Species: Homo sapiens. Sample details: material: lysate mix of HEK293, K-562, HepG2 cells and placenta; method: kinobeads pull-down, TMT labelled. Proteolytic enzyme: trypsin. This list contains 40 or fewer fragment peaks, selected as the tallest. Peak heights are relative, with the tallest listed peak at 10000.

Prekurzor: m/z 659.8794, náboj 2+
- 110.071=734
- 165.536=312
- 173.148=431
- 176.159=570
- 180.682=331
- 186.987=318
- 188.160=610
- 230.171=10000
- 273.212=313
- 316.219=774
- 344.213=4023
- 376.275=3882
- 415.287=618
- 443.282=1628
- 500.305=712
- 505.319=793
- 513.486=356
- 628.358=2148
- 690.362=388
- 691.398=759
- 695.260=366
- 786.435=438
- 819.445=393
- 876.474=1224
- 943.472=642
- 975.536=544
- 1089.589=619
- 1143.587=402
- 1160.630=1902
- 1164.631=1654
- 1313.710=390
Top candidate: (+229.16)-NVGQWEK(+229.16)
Confidence: secure, 99%
Error: -0.3 ppm; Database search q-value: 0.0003; Protein match: 11-beta-hydroxysteroid dehydrogenase type 2 (HSD11B2, P80365); Protein's organism: Homo sapiens; Measured neutral mass: 1317.744 Da; Residues whose order the peaks leave open: none
Assigned peaks: 230.17 tag ion, 316.22 a1, 344.21 b1, 376.28 y1, 415.29 a2, 443.28 b2, 500.31 b3, 505.32 y2, 628.36 b4, 691.40 y3, 819.45 y4, 876.47 y5, 943.47 b6, 975.54 y6